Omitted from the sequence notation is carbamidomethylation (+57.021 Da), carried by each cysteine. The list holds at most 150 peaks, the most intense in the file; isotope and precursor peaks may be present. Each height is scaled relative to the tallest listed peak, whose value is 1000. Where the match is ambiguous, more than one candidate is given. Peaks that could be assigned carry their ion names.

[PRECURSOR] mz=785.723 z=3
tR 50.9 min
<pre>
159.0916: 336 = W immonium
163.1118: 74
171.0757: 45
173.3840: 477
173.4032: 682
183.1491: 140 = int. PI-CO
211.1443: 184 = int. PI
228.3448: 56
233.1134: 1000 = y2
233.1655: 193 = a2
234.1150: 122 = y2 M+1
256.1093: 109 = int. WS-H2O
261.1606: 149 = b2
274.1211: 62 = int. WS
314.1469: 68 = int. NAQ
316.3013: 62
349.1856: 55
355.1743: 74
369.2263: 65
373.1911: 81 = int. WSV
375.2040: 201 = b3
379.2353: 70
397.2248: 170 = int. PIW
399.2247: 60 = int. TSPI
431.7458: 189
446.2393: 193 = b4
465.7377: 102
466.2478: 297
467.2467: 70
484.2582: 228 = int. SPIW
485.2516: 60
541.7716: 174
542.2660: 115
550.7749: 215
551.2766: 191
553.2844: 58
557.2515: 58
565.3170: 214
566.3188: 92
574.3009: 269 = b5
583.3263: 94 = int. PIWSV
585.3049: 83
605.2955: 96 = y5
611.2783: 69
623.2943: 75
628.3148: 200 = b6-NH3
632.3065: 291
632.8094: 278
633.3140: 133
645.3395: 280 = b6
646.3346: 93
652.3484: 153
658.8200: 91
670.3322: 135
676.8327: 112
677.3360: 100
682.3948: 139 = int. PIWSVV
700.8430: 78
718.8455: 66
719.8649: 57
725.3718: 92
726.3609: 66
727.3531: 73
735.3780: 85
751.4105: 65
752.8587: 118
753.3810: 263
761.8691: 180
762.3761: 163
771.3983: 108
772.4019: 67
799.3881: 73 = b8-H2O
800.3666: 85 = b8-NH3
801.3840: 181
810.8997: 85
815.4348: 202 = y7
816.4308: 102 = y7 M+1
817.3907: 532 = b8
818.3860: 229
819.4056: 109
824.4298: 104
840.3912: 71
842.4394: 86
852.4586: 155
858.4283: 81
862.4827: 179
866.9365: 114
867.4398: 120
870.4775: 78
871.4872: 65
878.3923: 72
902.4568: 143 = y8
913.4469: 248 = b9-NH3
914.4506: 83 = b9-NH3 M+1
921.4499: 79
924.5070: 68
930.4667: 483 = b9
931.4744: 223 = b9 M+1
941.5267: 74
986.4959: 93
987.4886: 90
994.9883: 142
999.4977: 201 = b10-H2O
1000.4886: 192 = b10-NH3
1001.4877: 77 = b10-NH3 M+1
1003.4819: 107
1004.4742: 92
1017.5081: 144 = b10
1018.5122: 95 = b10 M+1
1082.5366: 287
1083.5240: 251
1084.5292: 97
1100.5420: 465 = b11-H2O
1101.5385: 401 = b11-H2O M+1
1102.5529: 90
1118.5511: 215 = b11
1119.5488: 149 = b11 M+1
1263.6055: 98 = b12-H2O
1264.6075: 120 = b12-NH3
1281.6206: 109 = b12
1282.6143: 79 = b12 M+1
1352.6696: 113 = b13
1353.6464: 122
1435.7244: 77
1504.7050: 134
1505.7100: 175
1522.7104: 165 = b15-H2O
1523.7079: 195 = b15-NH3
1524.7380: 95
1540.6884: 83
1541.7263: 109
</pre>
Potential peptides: {"FLNAQAGDLSTYATSPIWSVVD": "99%"}
Modifications: none | Cleavages seen: 15 of 21 | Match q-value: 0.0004 | Source protein: Periplasmic oligopeptide-binding protein (oppA, A0A0D8FXN5) | Position in protein: 243-264 | Neutral mass: 2354.147 Da

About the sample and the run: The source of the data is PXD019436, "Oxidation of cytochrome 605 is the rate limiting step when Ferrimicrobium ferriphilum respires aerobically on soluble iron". The sample originates from Ferrimicrobium acidiphilum DSM 19497. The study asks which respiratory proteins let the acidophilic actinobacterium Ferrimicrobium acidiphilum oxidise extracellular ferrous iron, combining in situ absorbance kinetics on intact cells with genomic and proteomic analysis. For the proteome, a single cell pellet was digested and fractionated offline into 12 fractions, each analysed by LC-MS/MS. The proteins had been digested by trypsin. Instrument: Orbitrap Fusion, HCD.